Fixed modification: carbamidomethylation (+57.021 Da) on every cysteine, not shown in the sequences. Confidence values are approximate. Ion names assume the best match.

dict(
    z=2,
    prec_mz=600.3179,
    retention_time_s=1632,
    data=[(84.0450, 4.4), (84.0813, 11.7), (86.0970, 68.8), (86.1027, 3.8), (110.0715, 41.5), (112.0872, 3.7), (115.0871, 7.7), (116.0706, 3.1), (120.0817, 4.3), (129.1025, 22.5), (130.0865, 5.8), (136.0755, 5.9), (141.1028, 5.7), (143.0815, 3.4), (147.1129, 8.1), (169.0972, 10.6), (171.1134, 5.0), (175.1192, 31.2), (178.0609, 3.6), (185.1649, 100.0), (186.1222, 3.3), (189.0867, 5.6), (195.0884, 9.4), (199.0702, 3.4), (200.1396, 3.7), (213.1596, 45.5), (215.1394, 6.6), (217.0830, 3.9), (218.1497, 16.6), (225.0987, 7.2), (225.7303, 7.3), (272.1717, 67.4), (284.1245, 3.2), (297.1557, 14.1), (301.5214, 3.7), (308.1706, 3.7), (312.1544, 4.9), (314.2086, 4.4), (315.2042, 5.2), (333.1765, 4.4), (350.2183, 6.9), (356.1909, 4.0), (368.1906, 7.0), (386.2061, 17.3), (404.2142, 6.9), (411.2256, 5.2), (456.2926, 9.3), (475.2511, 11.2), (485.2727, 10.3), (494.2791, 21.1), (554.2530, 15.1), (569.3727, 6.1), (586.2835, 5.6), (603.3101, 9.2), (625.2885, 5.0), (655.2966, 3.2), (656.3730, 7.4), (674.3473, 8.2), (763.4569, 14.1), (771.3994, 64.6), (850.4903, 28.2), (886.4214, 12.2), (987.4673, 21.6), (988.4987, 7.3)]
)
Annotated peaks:
ion	m/z
y1+ +K	147.1129
y2+ +A	218.1497
y3+ +D	333.1765
y4+ +A	404.2142
y5+ +A	475.2511
y6+ +Q	603.3101
y7+ +A	674.3473
y8+ +P	771.3994
y8++	386.2061
y9+ +D	886.4214
y10+ +T	987.4673
b2+ +VL	213.1596
b3+ +T	314.2086
y1-H2O+	129.1025
y1-NH3+	130.0865
y2-H2O+	200.1396
y6-NH3+	586.2835
b4-H2O+	411.2256
a2+	185.1649
AA-CO internal	115.0871
PA-CO internal	141.1028
AA internal	143.0815
PA internal	169.0972
TD-CO internal	189.0867
TD-H2O internal	199.0702
LT internal	215.1394
TD internal	217.0830
DPA internal	284.1245
PAQ internal	297.1557
PAQA internal	368.1906
PAQAAD internal	554.2530
imm Q-NH3	84.0450
imm K-NH3	84.0813
imm L/I	86.0970
Top candidate: VLTDPAQAADAK
Match confidence: almost certain
Monoisotopic mass: 1198.6194 Da
Explained intensity: 62%
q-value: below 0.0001
Measured neutral mass: 1198.621 Da
Stretches of unproven order: V1-L2

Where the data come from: In terms of species, the sample is from Streptomyces peucetius subsp. caesius. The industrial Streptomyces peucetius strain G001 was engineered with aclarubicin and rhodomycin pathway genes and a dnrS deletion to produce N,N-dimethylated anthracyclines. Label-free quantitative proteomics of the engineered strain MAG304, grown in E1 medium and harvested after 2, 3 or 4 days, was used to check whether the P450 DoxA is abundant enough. Digestion of the proteins employed trypsin. Acquired on Q Exactive HF with HCD.